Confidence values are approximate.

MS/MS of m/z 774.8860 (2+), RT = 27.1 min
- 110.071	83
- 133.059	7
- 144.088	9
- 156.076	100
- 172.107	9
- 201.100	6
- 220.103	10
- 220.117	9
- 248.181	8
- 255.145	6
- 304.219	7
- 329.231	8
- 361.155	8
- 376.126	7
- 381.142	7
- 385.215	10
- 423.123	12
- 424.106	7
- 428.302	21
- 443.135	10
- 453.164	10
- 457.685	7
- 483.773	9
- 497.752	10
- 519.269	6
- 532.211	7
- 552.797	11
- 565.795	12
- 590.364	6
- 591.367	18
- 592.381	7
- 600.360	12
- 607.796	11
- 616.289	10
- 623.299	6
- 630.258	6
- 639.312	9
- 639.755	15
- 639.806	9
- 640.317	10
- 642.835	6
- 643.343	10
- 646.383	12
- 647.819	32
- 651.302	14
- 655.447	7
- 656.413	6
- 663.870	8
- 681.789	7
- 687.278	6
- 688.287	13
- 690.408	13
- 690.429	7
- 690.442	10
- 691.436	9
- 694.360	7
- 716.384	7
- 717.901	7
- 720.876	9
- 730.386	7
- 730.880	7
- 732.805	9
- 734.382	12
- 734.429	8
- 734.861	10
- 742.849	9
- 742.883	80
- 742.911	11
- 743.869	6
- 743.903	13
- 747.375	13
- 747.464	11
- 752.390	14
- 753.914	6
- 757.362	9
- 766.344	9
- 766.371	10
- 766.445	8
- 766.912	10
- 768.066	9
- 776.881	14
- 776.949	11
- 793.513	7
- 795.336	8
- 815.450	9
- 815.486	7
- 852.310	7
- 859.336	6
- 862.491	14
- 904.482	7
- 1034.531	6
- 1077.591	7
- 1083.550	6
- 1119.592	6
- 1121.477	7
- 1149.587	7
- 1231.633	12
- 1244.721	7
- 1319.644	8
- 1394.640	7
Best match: [TMT6plex]-VVYVGDGNNM[Oxidation]VH
ID confidence: 99%
PTMs: a TMT 6/10/11-plex tag on the N-terminus and oxidation on M10
Chemical formula: C64[13C]4H106N17[15N]O21S
Error: -2.0 ppm
Intensity explained: 35%
Cleavages seen: 8 of 11
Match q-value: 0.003
Precursor neutral mass: 1547.757 Da
Residues the ladder does not order: V1-V2, N8-M10
Peak assignments:
* 156.076 = y1
* 110.071 = immonium H
* 742.883 = p-CH4SO^2
* 428.302 = b2
* 591.367 = b3
* 862.491 = b6
* 747.464 = b5
* 690.442 = b4
* 766.371 = p-NH3^2
* 795.336 = y8-CH4SO
* 361.155 = internal-NM[Oxidation]V
* 376.126 = internal-NNM[Oxidation]
* 1121.477 = y10
* 859.336 = y8
* 687.278 = y6
* 255.145 = y2
* 630.258 = y5

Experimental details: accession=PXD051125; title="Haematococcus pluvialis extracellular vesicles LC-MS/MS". The study profiles the proteins of extracellular vesicles isolated from the culture medium of the microalga Haematococcus pluvialis at three growth stages (green vegetative motile, green nonmotile, red nonmotile cyst), grown under high light and sodium acetate stress. Two biological replicates per stage were TMT-labelled, pooled, and fractionated by HPLC before LC-MS/MS. Experimental condition: organism: Haematococcus pluvialis; material: extracellular vesicles from culture medium; treatment: high light (350 µmol/m2/s) and sodium acetate (45 mM) stress; extract: exosome protein extraction kit, tryptic peptides; method: TMT labelling, HPLC fractionation, LC-MS/MS. Digestion: trypsin.